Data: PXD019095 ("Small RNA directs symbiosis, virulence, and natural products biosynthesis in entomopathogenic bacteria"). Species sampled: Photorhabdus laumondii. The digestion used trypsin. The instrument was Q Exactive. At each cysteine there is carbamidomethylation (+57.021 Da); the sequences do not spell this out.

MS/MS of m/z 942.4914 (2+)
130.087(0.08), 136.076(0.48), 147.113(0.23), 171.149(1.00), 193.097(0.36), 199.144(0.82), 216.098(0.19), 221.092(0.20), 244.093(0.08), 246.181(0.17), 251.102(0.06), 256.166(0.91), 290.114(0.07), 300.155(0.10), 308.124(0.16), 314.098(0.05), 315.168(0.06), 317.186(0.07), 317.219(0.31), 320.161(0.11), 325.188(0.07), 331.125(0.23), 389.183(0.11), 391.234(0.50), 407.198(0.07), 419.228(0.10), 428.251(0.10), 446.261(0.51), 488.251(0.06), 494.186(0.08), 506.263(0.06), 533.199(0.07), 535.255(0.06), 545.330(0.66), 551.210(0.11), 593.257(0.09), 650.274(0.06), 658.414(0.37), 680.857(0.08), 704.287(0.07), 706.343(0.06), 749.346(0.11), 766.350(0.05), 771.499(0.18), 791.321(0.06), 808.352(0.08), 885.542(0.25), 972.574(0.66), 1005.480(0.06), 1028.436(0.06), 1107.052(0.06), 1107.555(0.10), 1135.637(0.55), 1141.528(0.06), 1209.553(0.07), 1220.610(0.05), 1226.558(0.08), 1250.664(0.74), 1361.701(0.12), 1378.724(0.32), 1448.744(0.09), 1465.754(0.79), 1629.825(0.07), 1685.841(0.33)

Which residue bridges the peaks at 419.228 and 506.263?
Observed difference: 87.035. Matching residue: serine (S). Residue mass: 87.032.

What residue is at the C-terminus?
K, that is, lysine.

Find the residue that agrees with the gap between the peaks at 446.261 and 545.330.
The spacing comes out at 99.069. That corresponds to valine (V), residue mass 99.068.

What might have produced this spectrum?
#1 VVGYSQDYSNLIVEAVK - very high, 99%

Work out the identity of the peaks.
* 147.113 = y1
* 246.181 = y2
* 317.219 = y3
* 446.261 = y4
* 545.330 = y5
* 658.414 = y6
* 771.499 = y7
* 885.542 = y8
* 972.574 = y9
* 1135.637 = y10
* 1250.664 = y11
* 1378.724 = y12
* 1465.754 = y13
* 1685.841 = y15
* 199.144 = b2
* 256.166 = b3
* 419.228 = b4
* 506.263 = b5
* 749.346 = b7
* 130.087 = y1-NH3
* 428.251 = y4-H2O
* 1361.701 = y12-NH3
* 680.857 = y12-H2O 2+
* 488.251 = b5-H2O
* 1209.553 = b11-NH3
* 171.149 = a2
* 391.234 = a4
* 193.097 = internal GY-CO
* 216.098 = internal SQ
* 221.092 = internal GY
* 244.093 = internal QD
* 251.102 = internal YS
* 290.114 = internal GYS-H2O
* 300.155 = internal VEA
* 308.124 = internal GYS
* 315.168 = internal SNL
* 320.161 = internal VGY
* 331.125 = internal SQD
* 407.198 = internal VGYS
* 494.186 = internal YSQD
* 136.076 = imm(Y)

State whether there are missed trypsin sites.
No missed cleavages.

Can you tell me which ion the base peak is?
What appears at m/z 171.149 is a2, namely the first 2 residues (VV), charge 1+, minus CO.

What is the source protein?
Glutamate/aspartate ABC transporter substrate-binding protein (GPY51_11870, A0A6L9JJC4), residues 57 to 73.

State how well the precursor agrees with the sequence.
Using the theoretical m/z of 942.4911, one obtains an error of +0.3 ppm.